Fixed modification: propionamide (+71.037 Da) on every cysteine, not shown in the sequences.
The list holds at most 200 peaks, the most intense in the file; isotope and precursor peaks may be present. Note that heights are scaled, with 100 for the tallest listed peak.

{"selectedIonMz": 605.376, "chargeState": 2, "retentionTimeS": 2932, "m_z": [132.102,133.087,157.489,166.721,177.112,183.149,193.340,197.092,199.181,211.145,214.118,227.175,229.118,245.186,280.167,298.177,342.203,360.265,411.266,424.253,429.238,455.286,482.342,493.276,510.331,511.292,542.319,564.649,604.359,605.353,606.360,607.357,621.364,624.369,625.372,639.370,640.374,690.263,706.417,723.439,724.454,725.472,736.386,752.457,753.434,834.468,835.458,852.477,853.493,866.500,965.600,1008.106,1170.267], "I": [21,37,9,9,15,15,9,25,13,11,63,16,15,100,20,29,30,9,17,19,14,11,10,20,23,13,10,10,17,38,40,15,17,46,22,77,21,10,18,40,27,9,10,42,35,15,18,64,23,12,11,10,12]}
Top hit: VNPLSLVEIIL - 99%
Molecular formula: C57H100N12O16
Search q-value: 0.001
Measured neutral mass: 1208.737 Da
Ions assigned: 132.102 = y1 +L; 245.186 = y2 +I; 214.118 = b2 +VN; 424.253 = b4 +PL; 511.292 = b5 +S; 624.369 = b6 +L; 723.439 = b7 +V; 852.477 = b8 +E; 227.175 = y2-H2O; 197.092 = b2-NH3; 493.276 = b5-H2O; 706.417 = b7-NH3; 834.468 = b8-H2O; 835.458 = b8-NH3; 183.149 = int PL-CO; 211.145 = int PL; 229.118 = int VE; 280.167 = int PLS-H2O; 298.177 = int PLS; 342.203 = int LVE; 455.286 = int LVEI; 510.331 = int PLSLV; 639.370 = int PLSLVE; 625.372 = b6 13C; 640.374 = int PLSLVE 13C

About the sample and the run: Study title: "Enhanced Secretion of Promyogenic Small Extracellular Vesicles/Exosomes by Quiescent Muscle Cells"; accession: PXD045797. Organism: Mus musculus. Experimental condition: strain: C2C12A2 myoblast subclone; material: small extracellular vesicles (exosomes) from culture supernatant; extract: ultracentrifugation exosome pellet, SDS-PAGE in-gel trypsin digest. Protease for the digest: trypsin. Mass spectrometer: Orbitrap Exploris 240. Fragmentation method: HCD.